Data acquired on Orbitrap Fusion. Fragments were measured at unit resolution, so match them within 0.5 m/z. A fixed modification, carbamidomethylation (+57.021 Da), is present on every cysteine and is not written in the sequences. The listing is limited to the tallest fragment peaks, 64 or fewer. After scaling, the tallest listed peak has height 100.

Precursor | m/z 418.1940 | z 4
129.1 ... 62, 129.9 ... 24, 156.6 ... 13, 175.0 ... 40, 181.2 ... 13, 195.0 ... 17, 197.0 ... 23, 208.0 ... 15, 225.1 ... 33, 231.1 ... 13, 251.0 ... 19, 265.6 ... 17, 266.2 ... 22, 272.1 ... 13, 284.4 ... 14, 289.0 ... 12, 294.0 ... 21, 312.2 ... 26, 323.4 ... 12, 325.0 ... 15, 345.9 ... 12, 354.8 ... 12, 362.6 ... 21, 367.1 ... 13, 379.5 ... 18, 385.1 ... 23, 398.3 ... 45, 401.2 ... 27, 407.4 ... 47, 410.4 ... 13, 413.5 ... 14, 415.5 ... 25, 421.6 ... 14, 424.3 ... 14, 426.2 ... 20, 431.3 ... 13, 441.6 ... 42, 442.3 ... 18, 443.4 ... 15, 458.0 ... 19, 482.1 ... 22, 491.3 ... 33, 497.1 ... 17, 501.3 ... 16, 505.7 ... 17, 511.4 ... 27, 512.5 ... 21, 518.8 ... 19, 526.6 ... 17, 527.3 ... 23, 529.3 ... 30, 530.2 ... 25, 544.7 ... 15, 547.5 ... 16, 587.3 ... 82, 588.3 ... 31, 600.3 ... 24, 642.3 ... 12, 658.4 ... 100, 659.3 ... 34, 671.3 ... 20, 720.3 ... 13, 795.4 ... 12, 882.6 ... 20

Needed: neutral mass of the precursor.
Take the m/z, subtract 1.00728, multiply what remains by 4, and you get 1668.747 Da.

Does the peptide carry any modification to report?
No, nothing to report.

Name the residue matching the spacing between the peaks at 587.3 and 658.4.
Gap 71.1: alanine (A), residue mass 71.0.

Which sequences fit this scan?
ECKEAAVSHAGSMHR [0.99]

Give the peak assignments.
175.0: y1, 312.2: y2, 156.6: y2²⁺, 587.3: y5, 658.4: y6, 795.4: y7, 398.3: y7²⁺, 441.6: y8²⁺, 491.3: y9²⁺, 426.2: y3-NH3, 272.1: b2-H2O, 401.2: b3-NH3, 529.3: b4-H2O, 600.3: b5-H2O, 588.3: y5 M+1, 659.3: y6 M+1

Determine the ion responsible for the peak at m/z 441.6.
mz=441.6; ion=y8²⁺; description=the last 8 residues (SHAGSMHR), charge 2+

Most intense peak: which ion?
The peak at m/z 658.4 is y6: the last 6 residues (AGSMHR), charge 1+.